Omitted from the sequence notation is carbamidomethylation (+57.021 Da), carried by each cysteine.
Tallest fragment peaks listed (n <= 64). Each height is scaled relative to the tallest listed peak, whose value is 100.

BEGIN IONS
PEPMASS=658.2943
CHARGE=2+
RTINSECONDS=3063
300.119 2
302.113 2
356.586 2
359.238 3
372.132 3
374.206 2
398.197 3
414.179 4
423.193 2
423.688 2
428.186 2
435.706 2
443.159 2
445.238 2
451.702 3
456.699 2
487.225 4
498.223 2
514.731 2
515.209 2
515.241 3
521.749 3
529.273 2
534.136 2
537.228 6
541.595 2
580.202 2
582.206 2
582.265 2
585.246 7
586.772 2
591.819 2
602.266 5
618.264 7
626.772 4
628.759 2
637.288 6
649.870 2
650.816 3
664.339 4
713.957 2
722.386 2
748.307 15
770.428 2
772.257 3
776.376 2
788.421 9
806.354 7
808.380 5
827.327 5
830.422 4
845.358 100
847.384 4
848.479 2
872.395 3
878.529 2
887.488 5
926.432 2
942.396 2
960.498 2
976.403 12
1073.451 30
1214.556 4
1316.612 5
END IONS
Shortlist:
  EIPMPYSCYR [high]
Mods: only the fixed ones | Molecular formula: C58H86N14O17S2 | Measured neutral mass: 1314.574 Da | Residues whose order the peaks leave open: E1-I2, S7-R10
Marked peaks: 414.179: y6-H2O++ | 537.228: y8++ | 585.246: y4 | 748.307: y5 | 845.358: y6 | 976.403: y7 | 1073.451: y8

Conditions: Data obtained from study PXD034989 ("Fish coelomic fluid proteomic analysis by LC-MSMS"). Cleavage enzyme: trypsin. The data come from timsTOF Pro.